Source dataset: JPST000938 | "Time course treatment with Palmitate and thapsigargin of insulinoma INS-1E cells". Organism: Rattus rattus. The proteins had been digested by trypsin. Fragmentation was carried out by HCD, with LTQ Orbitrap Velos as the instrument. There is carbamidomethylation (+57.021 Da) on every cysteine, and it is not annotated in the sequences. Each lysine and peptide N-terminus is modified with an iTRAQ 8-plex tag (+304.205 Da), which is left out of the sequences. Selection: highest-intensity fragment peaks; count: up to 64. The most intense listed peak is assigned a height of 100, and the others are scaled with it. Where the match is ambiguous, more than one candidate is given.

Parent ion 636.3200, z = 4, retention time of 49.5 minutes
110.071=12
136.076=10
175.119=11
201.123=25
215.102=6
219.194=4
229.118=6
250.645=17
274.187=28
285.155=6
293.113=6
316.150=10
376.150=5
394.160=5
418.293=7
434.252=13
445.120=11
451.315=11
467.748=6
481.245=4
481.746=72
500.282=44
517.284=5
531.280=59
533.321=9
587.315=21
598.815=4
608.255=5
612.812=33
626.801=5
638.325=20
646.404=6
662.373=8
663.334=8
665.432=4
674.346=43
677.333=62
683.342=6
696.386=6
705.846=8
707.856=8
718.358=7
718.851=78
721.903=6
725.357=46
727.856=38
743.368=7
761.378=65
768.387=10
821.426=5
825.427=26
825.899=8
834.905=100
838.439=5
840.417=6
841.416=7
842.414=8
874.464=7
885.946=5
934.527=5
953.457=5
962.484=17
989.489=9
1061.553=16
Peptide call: EVYEHVYETVDISSSPEVR (confidence 0.99)
PTMs: only the fixed ones; Chemical formula: C105[13C]7H172N27[15N]O39; Share of listed intensity explained: 79%; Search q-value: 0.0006; From protein: Protein lin-7 homolog C (Lin7c, Q792I0); Location: 52-70
Annotation: 110.071 [immonium H], 136.076 [immonium Y], 175.119 [y1+], 201.123 [internal TV], 215.102 [internal VD], 229.118 [internal DI], 250.645 [y4++], 274.187 [y2+], 285.155 [y5-H2O++], 293.113 [internal YE], 316.150 [internal TVD], 376.150 [internal YET-H2O], 394.160 [internal YET], 434.252 [b1+], 481.746 [b5++], 500.282 [y4+], 531.280 [b6++], 533.321 [b2+], 587.315 [y5+], 612.812 [b7++], 674.346 [y6+], 677.333 [b8++], 696.386 [b3+], 718.851 [b9-H2O++], 727.856 [b9++], 743.368 [y7-H2O+], 761.378 [y7+], 768.387 [b10-H2O++], 825.427 [b4+], 825.899 [b11-H2O++], 834.905 [b11++], 874.464 [y8+], 962.484 [b5+], 989.489 [y9+], 1061.553 [b6+]